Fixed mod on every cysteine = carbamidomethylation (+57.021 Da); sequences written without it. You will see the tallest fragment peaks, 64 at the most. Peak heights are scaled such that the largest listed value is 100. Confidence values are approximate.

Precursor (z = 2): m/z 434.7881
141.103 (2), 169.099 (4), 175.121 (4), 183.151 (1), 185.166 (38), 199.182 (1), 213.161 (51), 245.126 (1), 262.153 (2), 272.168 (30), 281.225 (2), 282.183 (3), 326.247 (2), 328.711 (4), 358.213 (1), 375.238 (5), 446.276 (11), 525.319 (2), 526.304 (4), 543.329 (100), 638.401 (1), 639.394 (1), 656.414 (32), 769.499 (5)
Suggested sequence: VLLPALSR
Confidence: likely, 80%
Not ruled out: VILPALSR, long shot, 20%
Neutral mass: 867.562 Da
Annotated peaks under the best match:
mz,ion
543.329,y5
213.161,b2
185.166,a2
656.414,y6
272.168,y5++
446.276,y4
375.238,y3
769.499,y7
175.121,y1
169.099,internal PA
328.711,y6++
526.304,y5-NH3
282.183,internal LPA
525.319,y5-H2O
141.103,internal PA-CO
326.247,b3
262.153,y2
638.401,y6-H2O
639.394,y6-NH3
358.213,y3-NH3
245.126,y2-NH3

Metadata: The analysed material came from Homo sapiens. The proteins were cleaved with trypsin. These are HCD spectra.